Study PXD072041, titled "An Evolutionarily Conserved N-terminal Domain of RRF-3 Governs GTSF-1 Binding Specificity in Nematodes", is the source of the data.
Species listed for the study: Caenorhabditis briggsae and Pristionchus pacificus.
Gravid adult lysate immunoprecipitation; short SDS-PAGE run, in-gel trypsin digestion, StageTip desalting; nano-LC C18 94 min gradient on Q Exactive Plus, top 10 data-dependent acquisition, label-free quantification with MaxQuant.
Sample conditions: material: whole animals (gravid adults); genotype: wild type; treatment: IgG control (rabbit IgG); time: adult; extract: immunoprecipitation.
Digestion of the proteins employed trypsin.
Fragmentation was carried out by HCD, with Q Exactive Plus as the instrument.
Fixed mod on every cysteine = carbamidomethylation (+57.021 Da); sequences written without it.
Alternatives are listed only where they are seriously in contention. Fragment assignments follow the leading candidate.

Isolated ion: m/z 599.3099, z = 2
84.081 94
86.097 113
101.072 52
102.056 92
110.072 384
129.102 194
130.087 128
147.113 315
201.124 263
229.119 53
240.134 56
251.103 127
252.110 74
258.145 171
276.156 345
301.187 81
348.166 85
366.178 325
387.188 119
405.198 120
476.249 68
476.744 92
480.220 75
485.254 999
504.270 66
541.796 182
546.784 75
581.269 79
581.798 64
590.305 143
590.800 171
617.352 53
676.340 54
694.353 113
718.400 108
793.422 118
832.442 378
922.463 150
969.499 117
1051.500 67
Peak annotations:
* 147.113 = y1
* 276.156 = y2
* 405.198 = y3
* 504.270 = y4
* 617.352 = y5
* 718.400 = y6
* 832.442 = y7
* 969.499 = y8
* 485.254 = y8++
* 541.796 = y9++
* 229.119 = b2
* 366.178 = b3
* 480.220 = b4
* 581.269 = b5
* 694.353 = b6
* 793.422 = b7
* 922.463 = b8
* 1051.500 = b9
* 129.102 = y1-H2O
* 130.087 = y1-NH3
* 258.145 = y2-H2O
* 387.188 = y3-H2O
* 476.249 = y8-H2O++
* 476.744 = y8-NH3++
* 348.166 = b3-H2O
* 676.340 = b6-H2O
* 201.124 = a2
* 590.305 = precursor-H2O++
* 590.800 = precursor-NH3++
* 252.110 = int(HN)
* 84.081 = imm K-NH3
* 86.097 = imm L/I
* 102.056 = imm E
* 110.072 = imm H
Possible peptides:
1. DLHNTLVEEK - very strong
Molecular formula: C51H84N14O19; Precursor error: +1.3 ppm; Source protein: Thioredoxin-related transmembrane protein 1 (WBGene00280427, A0A2A6C190); Species: Pristionchus pacificus